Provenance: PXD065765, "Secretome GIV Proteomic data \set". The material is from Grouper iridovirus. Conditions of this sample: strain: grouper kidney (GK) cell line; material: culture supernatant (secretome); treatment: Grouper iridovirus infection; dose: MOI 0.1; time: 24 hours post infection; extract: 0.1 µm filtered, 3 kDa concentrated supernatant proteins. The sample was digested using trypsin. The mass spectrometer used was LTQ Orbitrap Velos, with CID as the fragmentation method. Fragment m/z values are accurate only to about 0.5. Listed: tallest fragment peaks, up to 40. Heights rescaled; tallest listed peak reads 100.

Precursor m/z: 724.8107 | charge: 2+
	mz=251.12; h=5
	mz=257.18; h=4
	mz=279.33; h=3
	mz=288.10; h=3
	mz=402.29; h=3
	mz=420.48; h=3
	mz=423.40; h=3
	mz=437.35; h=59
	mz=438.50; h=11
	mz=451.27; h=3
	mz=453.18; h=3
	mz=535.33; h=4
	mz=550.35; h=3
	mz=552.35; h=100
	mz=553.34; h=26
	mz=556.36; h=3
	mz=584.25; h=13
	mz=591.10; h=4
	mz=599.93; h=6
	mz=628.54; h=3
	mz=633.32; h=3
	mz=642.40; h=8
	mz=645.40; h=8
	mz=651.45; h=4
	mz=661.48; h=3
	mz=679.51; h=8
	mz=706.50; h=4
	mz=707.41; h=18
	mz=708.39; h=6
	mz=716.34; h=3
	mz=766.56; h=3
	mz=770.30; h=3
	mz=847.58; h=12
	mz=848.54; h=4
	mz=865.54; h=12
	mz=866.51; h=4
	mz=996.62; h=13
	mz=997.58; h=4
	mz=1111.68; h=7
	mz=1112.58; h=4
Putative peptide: NQIHSVSVMDSCE [99%]
Modified residues: none
Calculated mass: 1447.6072 Da
Mass error: -0.2 ppm
Matched intensity: 49%
Protein's organism: Grouper iridovirus
Neutral mass: 1447.607 Da
Order taken from the database: N1-V6, C12-E13
Annotated peaks:
251.12,y2
453.18,y4
552.35,a5
584.25,y5
661.48,b6-H2O
679.51,b6
766.56,b7
770.30,y7
847.58,b8-H2O
865.54,b8
866.51,b8 iso1
996.62,b9
997.58,b9 iso1
1111.68,b10
1112.58,b10 iso1